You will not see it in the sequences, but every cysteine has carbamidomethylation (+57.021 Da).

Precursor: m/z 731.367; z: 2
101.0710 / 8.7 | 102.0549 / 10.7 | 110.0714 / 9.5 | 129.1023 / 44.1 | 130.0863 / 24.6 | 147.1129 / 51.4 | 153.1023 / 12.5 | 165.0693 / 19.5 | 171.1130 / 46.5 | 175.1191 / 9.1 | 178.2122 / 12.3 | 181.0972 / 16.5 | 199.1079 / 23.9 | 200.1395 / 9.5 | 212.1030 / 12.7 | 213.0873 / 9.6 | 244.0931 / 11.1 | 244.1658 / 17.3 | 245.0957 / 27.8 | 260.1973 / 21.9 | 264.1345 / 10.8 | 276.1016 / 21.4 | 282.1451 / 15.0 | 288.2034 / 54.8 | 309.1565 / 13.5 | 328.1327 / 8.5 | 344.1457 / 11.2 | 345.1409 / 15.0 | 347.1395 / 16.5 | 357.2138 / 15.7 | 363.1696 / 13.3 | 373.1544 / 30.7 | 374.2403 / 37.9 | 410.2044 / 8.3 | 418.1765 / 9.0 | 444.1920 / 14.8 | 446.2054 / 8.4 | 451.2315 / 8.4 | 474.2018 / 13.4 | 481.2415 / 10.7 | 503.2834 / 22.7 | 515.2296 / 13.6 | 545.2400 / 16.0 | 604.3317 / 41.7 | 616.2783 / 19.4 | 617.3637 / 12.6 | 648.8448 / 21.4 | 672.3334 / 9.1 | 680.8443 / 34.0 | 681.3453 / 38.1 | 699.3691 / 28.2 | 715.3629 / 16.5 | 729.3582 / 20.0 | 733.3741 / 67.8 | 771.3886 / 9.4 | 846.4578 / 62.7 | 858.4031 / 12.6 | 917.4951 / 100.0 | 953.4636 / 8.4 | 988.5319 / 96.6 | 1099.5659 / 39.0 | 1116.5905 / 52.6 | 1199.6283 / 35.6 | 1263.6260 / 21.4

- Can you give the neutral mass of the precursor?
  In daltons, 1460.719, from (m/z − 1.00728) × 2.

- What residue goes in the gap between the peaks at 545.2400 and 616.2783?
  Between the peaks lies a gap of 71.0383, matching alanine (A), for which the residue mass is 71.0371.

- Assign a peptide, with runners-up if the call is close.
  TPM[Oxidation]QAAIETENIK (very strong)

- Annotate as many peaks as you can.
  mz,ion
147.1129,y1
260.1973,y2
374.2403,y3
503.2834,y4
604.3317,y5
733.3741,y6
846.4578,y7
917.4951,y8
988.5319,y9
1116.5905,y10
1263.6260,y11
680.8443,y12 2+
199.1079,b2
474.2018,b4
545.2400,b5
616.2783,b6
729.3582,b7
858.4031,b8
129.1023,y1-H2O
130.0863,y1-NH3
357.2138,y3-NH3
715.3629,y6-H2O
1099.5659,y10-NH3
1199.6283,y11-CH4SO
648.8448,y12-CH4SO 2+
672.3334,y12-NH3 2+
181.0972,b2-H2O
282.1451,b3-CH4SO
328.1327,b3-H2O
410.2044,b4-CH4SO
481.2415,b5-CH4SO
171.1130,a2
446.2054,a4
699.3691,precursor-CH4SO 2+
244.0931,int(EN)
245.0957,int(PM[Oxidation])
276.1016,int(M[Oxidation]Q)
345.1409,int(TEN)
347.1395,int(M[Oxidation]QA)
373.1544,int(PM[Oxidation]Q)
418.1765,int(M[Oxidation]QAA)
444.1920,int(PM[Oxidation]QA)
515.2296,int(PM[Oxidation]QAA)
101.0710,Q immonium
102.0549,E immonium
681.3453,y12 2+ isotope